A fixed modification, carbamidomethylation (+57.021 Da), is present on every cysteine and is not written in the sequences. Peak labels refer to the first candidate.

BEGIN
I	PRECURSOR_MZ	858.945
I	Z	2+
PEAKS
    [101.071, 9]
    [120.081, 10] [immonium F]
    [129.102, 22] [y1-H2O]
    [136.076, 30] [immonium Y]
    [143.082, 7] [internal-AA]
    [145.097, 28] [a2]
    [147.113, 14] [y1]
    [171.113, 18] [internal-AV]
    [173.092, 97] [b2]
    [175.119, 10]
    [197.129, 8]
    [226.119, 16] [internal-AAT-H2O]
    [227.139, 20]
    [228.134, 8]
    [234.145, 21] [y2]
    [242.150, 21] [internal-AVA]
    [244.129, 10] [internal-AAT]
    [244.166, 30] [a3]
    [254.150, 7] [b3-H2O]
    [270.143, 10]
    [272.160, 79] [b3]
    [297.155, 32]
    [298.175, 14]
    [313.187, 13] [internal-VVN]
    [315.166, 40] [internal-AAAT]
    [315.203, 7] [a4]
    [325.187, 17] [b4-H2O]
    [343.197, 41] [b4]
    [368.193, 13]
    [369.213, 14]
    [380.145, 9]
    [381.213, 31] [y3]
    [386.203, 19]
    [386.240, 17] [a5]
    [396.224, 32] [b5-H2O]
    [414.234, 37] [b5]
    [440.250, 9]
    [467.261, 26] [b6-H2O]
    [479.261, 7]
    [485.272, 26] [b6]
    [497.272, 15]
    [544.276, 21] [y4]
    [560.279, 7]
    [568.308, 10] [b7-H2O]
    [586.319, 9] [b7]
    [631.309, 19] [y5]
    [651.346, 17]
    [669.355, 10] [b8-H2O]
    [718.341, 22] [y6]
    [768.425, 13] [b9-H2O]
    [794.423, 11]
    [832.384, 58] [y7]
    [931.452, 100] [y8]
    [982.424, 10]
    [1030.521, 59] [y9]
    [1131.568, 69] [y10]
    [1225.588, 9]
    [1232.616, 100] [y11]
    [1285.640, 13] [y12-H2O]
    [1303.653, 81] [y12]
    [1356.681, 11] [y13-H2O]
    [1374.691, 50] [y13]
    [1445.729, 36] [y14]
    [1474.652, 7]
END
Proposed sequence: TAVAAATTVVNSSYFSK
Est. probability: 0.99
Modified residues: none
Calculated mass: 1715.8730 Da
Matched intensity: 84%
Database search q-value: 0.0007
Measured neutral mass: 1715.875 Da
Order taken from the database: T1-A2

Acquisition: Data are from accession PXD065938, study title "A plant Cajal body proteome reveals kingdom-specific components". The sample originates from Nicotiana benthamiana. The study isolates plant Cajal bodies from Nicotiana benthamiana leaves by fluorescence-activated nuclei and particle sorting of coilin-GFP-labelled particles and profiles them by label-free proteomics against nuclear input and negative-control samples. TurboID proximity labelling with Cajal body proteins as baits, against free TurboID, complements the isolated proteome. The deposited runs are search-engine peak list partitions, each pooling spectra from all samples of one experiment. Experimental condition: material: leaf; extract: streptavidin-enriched biotinylated proteins; treatment: biotin labelling; method: Q Exactive HF, top7; pooled peak list. Proteins were cut into peptides with trypsin. Note that fragments of known charge are reported as if singly charged.